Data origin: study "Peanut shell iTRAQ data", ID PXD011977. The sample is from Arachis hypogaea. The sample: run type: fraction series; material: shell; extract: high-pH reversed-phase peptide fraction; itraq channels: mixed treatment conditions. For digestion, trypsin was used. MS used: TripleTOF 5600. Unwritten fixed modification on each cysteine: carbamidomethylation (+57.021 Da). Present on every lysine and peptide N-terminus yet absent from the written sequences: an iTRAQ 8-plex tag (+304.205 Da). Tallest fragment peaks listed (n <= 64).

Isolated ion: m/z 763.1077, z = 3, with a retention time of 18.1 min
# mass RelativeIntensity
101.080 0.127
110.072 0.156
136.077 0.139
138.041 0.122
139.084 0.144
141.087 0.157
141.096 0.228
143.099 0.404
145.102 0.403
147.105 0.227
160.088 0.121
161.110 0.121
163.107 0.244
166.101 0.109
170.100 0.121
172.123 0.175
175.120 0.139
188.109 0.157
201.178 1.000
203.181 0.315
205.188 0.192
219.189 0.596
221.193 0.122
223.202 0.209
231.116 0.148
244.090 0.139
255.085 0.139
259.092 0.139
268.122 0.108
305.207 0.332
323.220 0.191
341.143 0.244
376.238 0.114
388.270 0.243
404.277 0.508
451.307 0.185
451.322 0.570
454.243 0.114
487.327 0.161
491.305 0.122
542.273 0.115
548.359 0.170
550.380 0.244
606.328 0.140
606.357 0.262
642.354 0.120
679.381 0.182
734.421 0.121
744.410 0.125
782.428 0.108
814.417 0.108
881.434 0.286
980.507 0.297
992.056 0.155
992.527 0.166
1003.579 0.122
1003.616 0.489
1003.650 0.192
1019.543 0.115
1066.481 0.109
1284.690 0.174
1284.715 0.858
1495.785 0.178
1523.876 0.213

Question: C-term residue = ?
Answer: It is lysine (K).

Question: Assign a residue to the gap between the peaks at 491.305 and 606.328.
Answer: Gap: 115.023 | Match: aspartate (D) | Residue mass: 115.027

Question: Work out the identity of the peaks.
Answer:
- 451.322: y1 +K
- 550.380: y2 +V
- 1003.616: y6
- 404.277: b1 +V
- 491.305: b2 +S
- 606.328: b3 +D
- 1284.715: b6 +KMD
- 1495.785: b8 +PN
- 341.143: int. PNE
- 305.207: whole tag

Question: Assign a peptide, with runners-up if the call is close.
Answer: VSDKMDPNELVK, probability 0.99

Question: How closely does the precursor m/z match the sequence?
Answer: theoretical_mz=763.1080; error=-0.4 ppm.

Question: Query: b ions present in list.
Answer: b1, b2, b3, b6 and b8.

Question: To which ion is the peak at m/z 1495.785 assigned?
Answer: The peak at m/z 1495.785 belongs to b8, i.e. the first 8 residues (VSDKMDPN), charge 1+.

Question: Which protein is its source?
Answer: Phospho-2-dehydro-3-deoxyheptonate aldolase (Ahy_B07g086167, A0A444Y924), residues 375 to 386; the same sequence is also encoded elsewhere (other genes: 2).